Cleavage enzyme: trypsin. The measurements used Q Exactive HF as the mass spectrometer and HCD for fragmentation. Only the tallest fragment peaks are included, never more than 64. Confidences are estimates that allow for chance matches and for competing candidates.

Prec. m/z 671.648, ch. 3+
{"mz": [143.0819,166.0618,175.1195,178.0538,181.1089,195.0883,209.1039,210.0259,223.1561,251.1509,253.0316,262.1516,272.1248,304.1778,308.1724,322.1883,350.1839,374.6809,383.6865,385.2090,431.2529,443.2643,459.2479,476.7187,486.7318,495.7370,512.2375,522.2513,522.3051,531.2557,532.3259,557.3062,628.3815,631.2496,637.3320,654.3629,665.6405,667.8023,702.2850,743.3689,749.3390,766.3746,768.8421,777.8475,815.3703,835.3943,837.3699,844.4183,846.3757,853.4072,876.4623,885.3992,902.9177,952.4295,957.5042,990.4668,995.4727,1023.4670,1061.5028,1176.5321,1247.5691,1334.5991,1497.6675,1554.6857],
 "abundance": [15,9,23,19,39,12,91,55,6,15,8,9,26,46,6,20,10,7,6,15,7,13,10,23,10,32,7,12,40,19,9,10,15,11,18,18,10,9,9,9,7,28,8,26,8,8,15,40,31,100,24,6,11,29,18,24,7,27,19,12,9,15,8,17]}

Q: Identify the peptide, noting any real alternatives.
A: HALHGYSADAHSEDFLSR [very high, 99%]

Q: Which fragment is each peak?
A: y7 (853.41), b2 (209.10), b3-18 (304.18), y4 (522.31), a2 (181.11), y8^2 (495.74), y15^2 (846.38), b9 (952.43), b10 (1023.47), y14^2 (777.85), y8 (990.47), y1 (175.12), b9^2 (476.72), b3 (322.19), y9 (1061.50), y9^2 (531.26), y5 (637.33), y14 (1554.69), int(LH) (251.15), y15-18^2 (837.37), y12 (1334.60), y10 (1176.53), int(HG) (195.09), y9-18^2 (522.25), y16^2 (902.92), y8-18^2 (486.73), b4 (459.25), precursor-18^3 (665.64), y12^2 (667.80), y2 (262.15), b12 (1247.57), y13 (1497.67), y14-18^2 (768.84), y7-18 (835.39), b10^2 (512.24), b7-18^2 (374.68), y13^2 (749.34), a10 (995.47), a4 (431.25), b7^2 (383.69), int(LHG) (308.17), int(LH-28) (223.16)

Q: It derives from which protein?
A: Multicopper oxidase (NITINOP_1014, A0A0S4KPR2), residues 763 to 780.

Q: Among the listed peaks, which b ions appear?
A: b2, b3, b4, b7, b9, b10 and b12.